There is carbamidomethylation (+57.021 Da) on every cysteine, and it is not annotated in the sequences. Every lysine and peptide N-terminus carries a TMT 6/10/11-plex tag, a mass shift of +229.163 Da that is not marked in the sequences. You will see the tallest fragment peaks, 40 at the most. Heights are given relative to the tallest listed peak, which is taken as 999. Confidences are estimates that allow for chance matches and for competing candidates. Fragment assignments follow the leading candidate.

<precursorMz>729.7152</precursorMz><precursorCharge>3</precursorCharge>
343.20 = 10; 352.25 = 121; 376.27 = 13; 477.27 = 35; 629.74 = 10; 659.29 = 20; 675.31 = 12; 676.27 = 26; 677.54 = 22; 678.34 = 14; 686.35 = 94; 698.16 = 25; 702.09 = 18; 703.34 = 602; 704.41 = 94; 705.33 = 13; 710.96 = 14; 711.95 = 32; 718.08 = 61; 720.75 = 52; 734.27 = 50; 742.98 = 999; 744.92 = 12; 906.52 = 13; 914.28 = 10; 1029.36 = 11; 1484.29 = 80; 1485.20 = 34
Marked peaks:
376.27,y1 +K
477.27,y2 +T
703.34,y4 +PE
352.25,y4(2+)
659.29,b4
1029.36,b8
742.98,b12(2+)
698.16,b5-H2O
677.54,b11-H2O(2+)
686.35,b11(2+) or y4-NH3
704.41,y4 M+1
Sequences that fit:
1. SDLNGPTDNNNIPETK [strong, 90%]
Modifications: only the fixed ones
Monoisotopic mass: 2186.1221 Da
Share of listed intensity explained: 82%
Protein: Amyloid-beta A4 precursor protein-binding family A member 2 (Apba2, P98084)
Protein positions: 332-347
Organism: Mus musculus
Precursor neutral mass: 2186.124 Da
Residues the ladder does not order: S1-N4, G5-D8, N9-I12, P13-E14

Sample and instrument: The study's record names Homo sapiens and Mus musculus. Conditions of this sample: material: hippocampus; tmt channels: Ubqln2 knockout and wild type littermates mixed; method: TMT10-plex SPS-MS3, Orbitrap Fusion; fraction: 8. Protein cleavage by trypsin. Fragmentation type: CID. Low-resolution MS/MS; allow 0.5 m/z on fragment masses.